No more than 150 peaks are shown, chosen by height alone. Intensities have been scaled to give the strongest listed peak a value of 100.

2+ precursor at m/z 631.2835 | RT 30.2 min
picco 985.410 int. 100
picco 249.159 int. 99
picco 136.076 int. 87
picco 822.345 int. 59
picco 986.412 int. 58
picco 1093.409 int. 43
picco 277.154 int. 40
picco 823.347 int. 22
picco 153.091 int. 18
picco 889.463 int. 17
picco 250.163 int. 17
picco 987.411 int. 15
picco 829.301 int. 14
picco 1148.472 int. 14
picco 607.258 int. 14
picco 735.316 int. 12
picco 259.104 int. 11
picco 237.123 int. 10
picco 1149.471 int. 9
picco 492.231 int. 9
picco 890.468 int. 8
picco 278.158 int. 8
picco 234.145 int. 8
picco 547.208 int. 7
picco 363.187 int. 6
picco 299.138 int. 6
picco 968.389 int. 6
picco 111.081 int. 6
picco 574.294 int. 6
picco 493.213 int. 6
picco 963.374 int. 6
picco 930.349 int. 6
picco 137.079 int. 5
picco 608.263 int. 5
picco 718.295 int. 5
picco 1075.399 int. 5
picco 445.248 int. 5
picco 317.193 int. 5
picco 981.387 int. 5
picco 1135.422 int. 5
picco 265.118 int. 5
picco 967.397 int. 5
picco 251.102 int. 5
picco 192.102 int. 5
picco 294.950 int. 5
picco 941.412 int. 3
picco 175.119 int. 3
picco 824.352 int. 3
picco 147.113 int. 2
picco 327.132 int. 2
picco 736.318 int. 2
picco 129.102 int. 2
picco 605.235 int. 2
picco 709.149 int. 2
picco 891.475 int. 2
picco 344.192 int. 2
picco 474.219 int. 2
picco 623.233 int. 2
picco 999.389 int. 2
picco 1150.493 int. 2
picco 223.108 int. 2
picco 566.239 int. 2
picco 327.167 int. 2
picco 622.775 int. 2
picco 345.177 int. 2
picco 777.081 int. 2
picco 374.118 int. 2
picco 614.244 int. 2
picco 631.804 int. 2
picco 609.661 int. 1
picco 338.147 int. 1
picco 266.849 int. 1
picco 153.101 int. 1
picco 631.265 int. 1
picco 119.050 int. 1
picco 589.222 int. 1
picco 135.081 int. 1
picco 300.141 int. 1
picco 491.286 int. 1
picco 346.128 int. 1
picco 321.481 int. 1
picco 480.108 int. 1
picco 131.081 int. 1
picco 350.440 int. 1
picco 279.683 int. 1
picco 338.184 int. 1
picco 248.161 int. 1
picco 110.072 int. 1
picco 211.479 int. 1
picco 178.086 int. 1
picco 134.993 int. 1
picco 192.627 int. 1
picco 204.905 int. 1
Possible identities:
- LYYSQDEESK | 99%
PTMs: none; Explained intensity: 73%; Bond coverage: 9 of 9; Protein match: Calcium/calmodulin-dependent protein kinase type 1D (CAMK1D, Q8IU85); Position in protein: 151-160; Measured neutral mass: 1260.552 Da; Residues whose order the peaks leave open: none
Peak annotations:
y8	985.41
a2	249.16
imm Y	136.08
y7	822.35
y8 isotope	986.41
b2	277.15
y7 isotope	823.35
a2 isotope	250.16
y8 2nd isotope	987.41
y9	1148.47
y5	607.26
y6	735.32
y9 isotope	1149.47
y4	492.23
b2 isotope	278.16
y2	234.15
y3	363.19
int YY-CO	299.14
y8-NH3	968.39
y8++	493.21
imm Y isotope	137.08
y5 isotope	608.26
y6-NH3	718.30
y8-H2O	967.40
int YS	251.10
y7 2nd isotope	824.35
y1	147.11
int YY	327.13
y6 isotope	736.32
y1-H2O	129.10
y4-H2O	474.22
int YS-CO	223.11
prec-NH3++	622.78
y3-H2O	345.18
int DEE	374.12
int YY-CO isotope	300.14

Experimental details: Sample origin: Homo sapiens. Acquired with HCD fragmentation.